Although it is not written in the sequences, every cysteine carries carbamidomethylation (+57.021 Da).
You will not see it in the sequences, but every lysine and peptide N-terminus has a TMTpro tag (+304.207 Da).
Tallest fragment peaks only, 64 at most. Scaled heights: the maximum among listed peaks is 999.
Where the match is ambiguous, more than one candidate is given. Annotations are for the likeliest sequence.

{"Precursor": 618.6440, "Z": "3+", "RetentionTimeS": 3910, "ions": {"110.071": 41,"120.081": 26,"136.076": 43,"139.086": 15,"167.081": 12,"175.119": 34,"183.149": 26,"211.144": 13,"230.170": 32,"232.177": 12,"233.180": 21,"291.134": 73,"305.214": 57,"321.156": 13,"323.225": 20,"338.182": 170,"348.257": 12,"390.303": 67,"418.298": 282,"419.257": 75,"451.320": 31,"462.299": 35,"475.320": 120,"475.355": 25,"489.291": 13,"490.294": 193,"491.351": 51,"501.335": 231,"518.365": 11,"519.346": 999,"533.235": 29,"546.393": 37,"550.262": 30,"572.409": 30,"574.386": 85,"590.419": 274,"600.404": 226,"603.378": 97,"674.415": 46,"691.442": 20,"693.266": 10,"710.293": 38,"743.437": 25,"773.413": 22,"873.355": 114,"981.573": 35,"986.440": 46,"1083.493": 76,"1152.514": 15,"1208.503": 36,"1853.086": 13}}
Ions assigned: 136.076 -> imm. Y | 175.119 -> y1 | 305.214 -> intact tag | 321.156 -> y2-NH3 | 338.182 -> y2 | 419.257 -> b1 | 462.299 -> a2 | 490.294 -> b2 | 533.235 -> y4-NH3 | 550.262 -> y4 | 603.378 -> b3 | 674.415 -> b4 | 693.266 -> y5-NH3 | 710.293 -> y5 | 873.355 -> y6 | 981.573 -> b7 | 986.440 -> y7 | 1083.493 -> y8
Assignment: NALAN(-nh3)PLYCPDYR
Chance of being right: 90%
Modified residues: ammonia loss on N5
Error: -0.0 ppm
Bonds covered: 11 of 12
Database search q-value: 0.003
Protein match: Cytochrome b-c1 complex subunit 2, mitochondrial (Uqcrc2, P32551)
Taxon: Rattus norvegicus
Order taken from the database: P10-D11

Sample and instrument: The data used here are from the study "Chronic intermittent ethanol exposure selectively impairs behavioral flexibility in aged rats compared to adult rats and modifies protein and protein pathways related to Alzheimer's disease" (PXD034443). This sample is of Rattus norvegicus origin. Sample details: material: hippocampus; time: aged (70 weeks old at start); tmt mix: ethanol gavage and water gavage rats; fraction: 17. Cleavage enzyme: trypsin. Acquired on Q Exactive HF.